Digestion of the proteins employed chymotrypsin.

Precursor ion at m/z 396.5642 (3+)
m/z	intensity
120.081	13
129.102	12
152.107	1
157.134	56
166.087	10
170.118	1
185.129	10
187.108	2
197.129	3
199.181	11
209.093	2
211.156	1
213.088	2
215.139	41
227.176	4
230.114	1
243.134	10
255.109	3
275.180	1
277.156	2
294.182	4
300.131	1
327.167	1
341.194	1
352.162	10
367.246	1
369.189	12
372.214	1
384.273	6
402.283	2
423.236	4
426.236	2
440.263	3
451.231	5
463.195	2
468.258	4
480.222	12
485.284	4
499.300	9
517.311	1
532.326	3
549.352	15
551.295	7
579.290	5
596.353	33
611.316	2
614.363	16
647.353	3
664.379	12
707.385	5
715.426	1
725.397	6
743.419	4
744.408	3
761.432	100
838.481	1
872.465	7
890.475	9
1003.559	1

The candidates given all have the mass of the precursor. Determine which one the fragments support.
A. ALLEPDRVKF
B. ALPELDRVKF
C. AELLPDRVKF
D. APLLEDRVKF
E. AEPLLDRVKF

A fits best. Tally of matched b and y ions: 10 for A, 8 for B, 7 for C, 6 for D and 6 for E.

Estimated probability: 0.99
Explained peaks:
immonium F 120.081
a2 157.134
y1 166.087
b2 185.129
y3++ 197.129
internal-LL-CO 199.181
internal-PD 213.088
internal-LE-CO 215.139
internal-LL 227.176
internal-LE 243.134
y4++ 275.180
y2-NH3 277.156
y2 294.182
internal-PDR 369.189
y6-H2O++ 372.214
internal-RVK 384.273
internal-PDRV 468.258
internal-DRVK 499.300
y4-NH3 532.326
y4 549.352
internal-PDRVK 596.353
y5-NH3 647.353
y5 664.379
y6-H2O 743.419
y6-NH3 744.408
y6 761.432
y7-H2O 872.465
y7 890.475
y8 1003.559